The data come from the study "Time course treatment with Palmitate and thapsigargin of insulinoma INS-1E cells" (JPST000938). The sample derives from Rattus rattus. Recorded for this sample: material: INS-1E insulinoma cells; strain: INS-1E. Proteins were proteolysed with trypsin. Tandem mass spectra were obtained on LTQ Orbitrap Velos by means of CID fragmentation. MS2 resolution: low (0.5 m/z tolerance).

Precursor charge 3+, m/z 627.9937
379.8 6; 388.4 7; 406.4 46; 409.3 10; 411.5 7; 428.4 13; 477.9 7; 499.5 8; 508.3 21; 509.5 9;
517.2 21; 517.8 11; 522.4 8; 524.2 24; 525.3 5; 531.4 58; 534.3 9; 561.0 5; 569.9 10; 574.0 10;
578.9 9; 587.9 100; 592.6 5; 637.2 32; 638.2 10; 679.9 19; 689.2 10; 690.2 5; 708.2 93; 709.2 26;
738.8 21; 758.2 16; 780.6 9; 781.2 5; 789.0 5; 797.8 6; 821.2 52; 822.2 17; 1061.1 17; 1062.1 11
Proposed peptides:
#1 (itraq8)-TPADC(cam)P(ox)VIAIDSFR: 0.70
#2 anything else: 0.30
Measured neutral mass: 1880.959 Da
Ion assignments: 587.9 b_8++ | 708.2 y_6 | 531.4 b_7++ | 821.2 y_7 | 406.4 b_1 | 637.2 y_5 | 709.2 y_6 isotope | 524.2 y_4 | 517.2 y_9++ | 738.8 y_13++ | 508.3 y_9-H2O++ | 679.9 b_10++ | 822.2 y_7 isotope | 689.2 b_4 | 638.2 y_5 isotope | 409.3 y_3 | 578.9 b_8-H2O++ | 780.6 b_12++ | 522.4 b_7-H2O++ | 411.5 y_7++ | 525.3 y_4 isotope